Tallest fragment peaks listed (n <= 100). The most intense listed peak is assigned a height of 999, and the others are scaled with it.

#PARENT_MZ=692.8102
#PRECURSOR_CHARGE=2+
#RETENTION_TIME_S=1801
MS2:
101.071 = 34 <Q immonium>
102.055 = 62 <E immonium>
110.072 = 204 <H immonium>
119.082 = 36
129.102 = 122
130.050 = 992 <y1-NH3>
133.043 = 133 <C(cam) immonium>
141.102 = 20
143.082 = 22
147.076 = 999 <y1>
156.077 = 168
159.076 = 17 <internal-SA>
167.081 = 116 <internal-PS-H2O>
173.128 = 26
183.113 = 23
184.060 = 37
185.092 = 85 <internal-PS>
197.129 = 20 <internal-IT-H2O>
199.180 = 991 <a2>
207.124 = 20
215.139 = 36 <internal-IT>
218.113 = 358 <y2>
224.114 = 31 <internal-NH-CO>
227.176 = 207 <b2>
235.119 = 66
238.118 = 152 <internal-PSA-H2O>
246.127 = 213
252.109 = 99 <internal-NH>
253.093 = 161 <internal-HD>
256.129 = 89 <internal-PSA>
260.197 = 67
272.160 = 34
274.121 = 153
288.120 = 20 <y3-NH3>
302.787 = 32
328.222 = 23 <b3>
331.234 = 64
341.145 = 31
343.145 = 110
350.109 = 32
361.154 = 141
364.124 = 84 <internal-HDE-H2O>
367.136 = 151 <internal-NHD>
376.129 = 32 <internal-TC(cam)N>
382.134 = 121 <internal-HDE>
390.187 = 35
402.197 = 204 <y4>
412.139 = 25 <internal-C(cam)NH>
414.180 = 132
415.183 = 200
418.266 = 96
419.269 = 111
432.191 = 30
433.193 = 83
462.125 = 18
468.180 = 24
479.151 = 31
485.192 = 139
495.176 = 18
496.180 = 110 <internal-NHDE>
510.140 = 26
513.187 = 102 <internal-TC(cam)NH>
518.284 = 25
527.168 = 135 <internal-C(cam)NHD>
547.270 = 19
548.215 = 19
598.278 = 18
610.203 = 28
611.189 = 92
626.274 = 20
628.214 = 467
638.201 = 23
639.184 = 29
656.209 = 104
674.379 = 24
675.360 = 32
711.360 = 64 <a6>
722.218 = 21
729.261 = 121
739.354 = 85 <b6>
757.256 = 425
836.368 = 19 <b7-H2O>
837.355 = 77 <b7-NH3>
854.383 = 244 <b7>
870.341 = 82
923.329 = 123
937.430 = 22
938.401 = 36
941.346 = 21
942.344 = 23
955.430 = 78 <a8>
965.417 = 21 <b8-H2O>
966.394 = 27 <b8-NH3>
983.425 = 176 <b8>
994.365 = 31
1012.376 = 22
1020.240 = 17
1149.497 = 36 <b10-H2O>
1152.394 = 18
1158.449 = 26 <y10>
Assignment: IITC(cam)NHDEPSAQ
Conf.: 98%
Mass error: -2.2 ppm | Cleavages seen: 7 of 11 | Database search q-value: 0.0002 | Protein: Pyrroline-5-carboxylate reductase (PRO3, P32263) | Position in protein: 40-51 | Taxon: Saccharomyces cerevisiae | Observed mass: 1383.606 Da

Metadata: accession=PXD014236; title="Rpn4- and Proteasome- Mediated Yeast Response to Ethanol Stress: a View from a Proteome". Material from Saccharomyces cerevisiae was analysed. The sample: medium: YPD. Proteins were cut into peptides with trypsin. The mass spectrometer used for acquisition was Q Exactive HF.